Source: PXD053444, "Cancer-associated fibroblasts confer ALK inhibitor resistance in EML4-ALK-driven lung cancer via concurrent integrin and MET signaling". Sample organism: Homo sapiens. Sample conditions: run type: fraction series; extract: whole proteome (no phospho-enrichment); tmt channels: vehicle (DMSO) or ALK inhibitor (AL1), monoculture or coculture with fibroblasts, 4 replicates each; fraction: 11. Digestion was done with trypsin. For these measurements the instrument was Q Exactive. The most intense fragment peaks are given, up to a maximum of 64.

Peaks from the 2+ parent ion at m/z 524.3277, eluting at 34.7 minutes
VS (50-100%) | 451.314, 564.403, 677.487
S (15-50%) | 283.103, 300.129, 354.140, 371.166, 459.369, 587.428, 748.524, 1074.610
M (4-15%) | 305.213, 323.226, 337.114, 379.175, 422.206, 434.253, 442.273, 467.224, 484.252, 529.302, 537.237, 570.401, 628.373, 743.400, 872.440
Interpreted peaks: 451.314 -> y1 +K(tmtpro); 564.403 -> y2 +L; 677.487 -> y3 +L; 748.524 -> y4 +A; 300.129 -> b3 +NGQ; 371.166 -> b4 +A; 484.252 -> b5 +L; 283.103 -> b3-17; 354.140 -> b4-17; 467.224 -> b5-17; 305.213 -> tag ion
Candidate: NGQALLK(tmtpro)
P(correct): 0.95
Modifications: a TMTpro tag on K7; Calculated monoisotopic mass: 1046.6409 Da; Error: -0.0 ppm; Bonds covered: 4 of 6; Protein: Microtubule-actin cross-linking factor 1, isoforms 6/7 (MACF1, O94854); Position in protein: 1643-1649; Species: Homo sapiens; Measured neutral mass: 1046.641 Da